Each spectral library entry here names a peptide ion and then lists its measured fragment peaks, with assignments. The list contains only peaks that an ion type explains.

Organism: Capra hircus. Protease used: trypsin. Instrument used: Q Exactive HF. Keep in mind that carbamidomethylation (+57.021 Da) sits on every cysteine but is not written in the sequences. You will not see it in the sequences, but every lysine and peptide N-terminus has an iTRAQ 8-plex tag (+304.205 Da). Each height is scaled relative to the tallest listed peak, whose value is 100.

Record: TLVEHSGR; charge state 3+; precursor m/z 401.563
102.055 14 immonium E
110.071 100 immonium H
112.087 7 immonium R-NH3
158.093 14 y1-NH3
175.119 25 y1
215.114 8 y2-NH3
228.618 9 y4^2+
232.140 13 y2
249.100 10 int(EH-H2O)
267.109 15 int(EH)
319.173 44 y3
406.255 51 b1
439.207 8 y4-NH3
456.232 34 y4
491.346 12 a2
501.331 19 b2-H2O
519.340 35 b2
567.262 12 y5-H2O
585.274 27 y5
684.346 13 y6
Confidence in the match: 99%

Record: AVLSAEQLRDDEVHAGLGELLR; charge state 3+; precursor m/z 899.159
110.071 63 immonium H
158.092 8 y1-NH3
171.114 8 int(GL)
175.119 70 y1
300.156 8 int(LGE)
348.249 11 a1
376.246 100 b1
401.288 20 y3
447.321 10 a2
475.314 35 b2
483.279 8 y9^2+
587.351 10 y5
588.404 14 b3
751.908 11 b11^2+
757.457 31 y7
816.431 15 b12^2+
828.498 26 y8
865.967 14 b13^2+
875.507 9 b6
902.473 7 y16-NH3^2+
910.982 12 y16^2+
911.484 19 y16^2+ 13C
965.553 26 y9
1054.547 15 y19^2+
1064.622 20 y10
1111.096 17 y20^2+
1160.624 21 y21^2+
1161.118 54 y21^2+ 13C
1193.664 33 y11
1196.133 37 b20-NH3^2+
1308.689 15 y12
1309.695 15 y12 13C
1423.740 8 y13
Confidence in the match: 99%

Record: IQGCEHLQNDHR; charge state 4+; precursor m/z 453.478
101.071 43 immonium Q
102.056 5 immonium E
110.071 98 immonium H
133.043 11 immonium C(cam)
158.093 8 y1-NH3
175.119 50 y1
294.169 9 y2-H2O
295.153 10 y2-NH3
312.178 100 y2
484.161 6 int(GCEH)
541.248 9 y4
669.308 18 y5
782.392 21 y6
Confidence in the match: 99%

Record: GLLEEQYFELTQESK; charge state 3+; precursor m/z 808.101
101.071 13 immonium Q
102.055 31 immonium E
136.076 100 immonium Y
230.113 11 int(TQ)
258.108 11 int(EQ)
277.119 17 int(FE)
362.229 19 b1
389.223 12 y4-H2O^2+
447.318 13 a2
451.316 32 y1
475.313 30 b2
538.345 51 y2
588.393 43 b3
667.392 26 y3
717.446 56 b4
778.421 18 y4-NH3
795.439 14 y4
846.481 39 b5
896.499 22 y5
974.541 80 b6
1137.604 31 b7
1284.668 11 b8
Confidence in the match: 99%

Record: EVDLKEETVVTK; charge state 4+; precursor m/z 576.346
102.055 34 immonium E
173.129 14 int(TV-CO)
201.124 15 int(TV)
215.103 6 int(VD)
241.082 13 int(EE-H2O)
259.093 8 int(EE)
276.685 10 y2^2+
305.208 39 cleaved tag
434.251 70 b1
451.315 73 y1
533.321 23 b2
552.362 88 y2
562.347 9 int(KE)
588.361 6 b5-H2O^2+
597.368 78 b5^2+
648.346 100 b3
651.433 35 y3
661.889 40 b6^2+
726.410 27 b7^2+
761.437 23 b4
767.928 40 b8-H2O^2+
776.935 13 b8^2+
Confidence in the match: 99%